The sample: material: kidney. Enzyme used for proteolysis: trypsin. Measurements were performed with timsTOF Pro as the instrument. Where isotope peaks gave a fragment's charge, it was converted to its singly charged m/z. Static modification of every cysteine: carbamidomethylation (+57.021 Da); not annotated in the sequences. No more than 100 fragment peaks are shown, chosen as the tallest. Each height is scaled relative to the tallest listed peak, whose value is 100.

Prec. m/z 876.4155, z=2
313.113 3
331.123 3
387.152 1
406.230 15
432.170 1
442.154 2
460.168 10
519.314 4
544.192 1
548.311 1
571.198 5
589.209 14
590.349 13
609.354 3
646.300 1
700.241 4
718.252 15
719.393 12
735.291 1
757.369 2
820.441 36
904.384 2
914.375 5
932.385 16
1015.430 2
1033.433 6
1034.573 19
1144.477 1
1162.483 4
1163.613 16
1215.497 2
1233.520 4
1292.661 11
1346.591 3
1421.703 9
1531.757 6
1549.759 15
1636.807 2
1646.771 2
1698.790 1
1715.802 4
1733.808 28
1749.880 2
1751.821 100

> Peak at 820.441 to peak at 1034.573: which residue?
Gap 214.132: lysine (K) with hydroxyisobutyrylation, residue mass 214.132.

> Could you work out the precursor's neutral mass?
Neutral mass: 1750.816 Da; formula: (m/z − 1.00728) × 2.

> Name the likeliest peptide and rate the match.
DSQEEEK(hib)TEALTSAK - highly likely, 90%

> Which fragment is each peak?
313.113 = b3-H2O | 331.123 = b3 | 387.152 = internal-QEE | 406.230 = y4 | 432.170 = a4 | 442.154 = b4-H2O | 460.168 = b4 | 519.314 = y5 | 571.198 = b5-H2O | 589.209 = b5 | 590.349 = y6 | 700.241 = b6-H2O | 718.252 = b6 | 719.393 = y7 | 820.441 = y8 | 904.384 = a7 | 914.375 = b7-H2O | 932.385 = b7 | 1015.430 = b8-H2O | 1033.433 = b8 | 1034.573 = y9 | 1162.483 = b9 | 1163.613 = y10 | 1215.497 = b10-H2O | 1233.520 = b10 | 1292.661 = y11 | 1346.591 = b11 | 1421.703 = y12 | 1531.757 = y13-H2O | 1549.759 = y13 | 1751.821 = precursor